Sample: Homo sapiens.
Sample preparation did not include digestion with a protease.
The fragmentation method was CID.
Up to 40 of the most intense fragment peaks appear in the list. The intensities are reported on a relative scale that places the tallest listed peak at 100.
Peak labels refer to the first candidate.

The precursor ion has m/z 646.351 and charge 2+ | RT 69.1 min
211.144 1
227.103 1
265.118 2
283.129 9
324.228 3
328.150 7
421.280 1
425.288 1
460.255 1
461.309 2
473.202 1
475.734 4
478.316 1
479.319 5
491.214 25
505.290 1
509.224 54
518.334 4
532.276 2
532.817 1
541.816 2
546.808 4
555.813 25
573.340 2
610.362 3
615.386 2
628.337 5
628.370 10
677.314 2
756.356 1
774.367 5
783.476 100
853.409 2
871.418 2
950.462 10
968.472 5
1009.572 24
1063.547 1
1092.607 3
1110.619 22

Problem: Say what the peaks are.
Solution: b8 783.476, y4 509.224, y4-H2O 491.214, b10 1009.572, b11 1110.619, y9-H2O 950.462, y2 283.129, int. PET 328.150, y7 774.367, y9 968.472, b5 518.334, b11-H2O 1092.607, b3 324.228, y8-H2O 853.409, y2-H2O 265.118, y6 677.314, y8 871.418, b6 615.386, int. PE 227.103, y7-H2O 756.356, b2 211.144, int. PPPPA 460.255, y10-H2O 1063.547, b4 421.280

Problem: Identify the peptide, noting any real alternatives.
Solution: IPLPPPPAPETY (0.99)

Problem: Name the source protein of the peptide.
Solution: KH domain-containing, RNA-binding, signal transduction-associated protein 1 (KHDRBS1, Q07666), residues 355 to 366.

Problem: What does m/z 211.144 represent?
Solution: The annotation at m/z 211.144 is b2, which stands for the first 2 residues (IP), charge 1+.